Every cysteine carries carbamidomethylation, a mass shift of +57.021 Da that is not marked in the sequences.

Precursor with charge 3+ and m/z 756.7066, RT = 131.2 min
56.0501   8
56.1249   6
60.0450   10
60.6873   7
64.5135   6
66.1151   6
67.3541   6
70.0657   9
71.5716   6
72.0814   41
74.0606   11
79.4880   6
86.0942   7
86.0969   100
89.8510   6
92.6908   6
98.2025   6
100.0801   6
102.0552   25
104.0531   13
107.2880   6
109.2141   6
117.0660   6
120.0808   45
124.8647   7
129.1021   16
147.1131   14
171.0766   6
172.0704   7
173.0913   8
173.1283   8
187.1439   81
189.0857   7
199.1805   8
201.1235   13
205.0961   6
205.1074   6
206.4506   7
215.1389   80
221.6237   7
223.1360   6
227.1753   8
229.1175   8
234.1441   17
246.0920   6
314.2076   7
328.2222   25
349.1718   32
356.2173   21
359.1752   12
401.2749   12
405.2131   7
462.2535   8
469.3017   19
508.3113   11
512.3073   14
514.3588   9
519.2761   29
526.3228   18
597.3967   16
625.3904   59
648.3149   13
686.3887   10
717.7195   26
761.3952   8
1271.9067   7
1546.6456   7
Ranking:
1. TLLMNLFAESGNTDIEGIDSK | firm, 99%
Modified residues: none | Chemical formula: C97H158N24O36S | Precursor mass error: -0.5 ppm | Intensity explained: 57% | Species: Cryptococcus neoformans | Neutral mass: 2267.098 Da
Peak identities:
147.11	y1
74.06	y1^2
234.14	y2
349.17	y3
462.25	y4
519.28	y5
648.31	y6
761.40	y7
215.14	b2
328.22	b3
686.39	b6
129.10	y1-18
187.14	a2
172.07	int. GN
199.18	int. LL-28
201.12	int. DI-28
227.18	int. LL
229.12	int. DI
246.09	int. MN
359.18	int. LMN
60.05	S immonium
86.10	L/I immonium
102.06	E immonium
104.05	M immonium
120.08	F immonium

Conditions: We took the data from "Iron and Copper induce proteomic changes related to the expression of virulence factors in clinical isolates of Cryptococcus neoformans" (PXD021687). The sample analysed here came from Cryptococcus neoformans VNI. The enzyme used for digestion was trypsin. The instrument used was Q Exactive HF.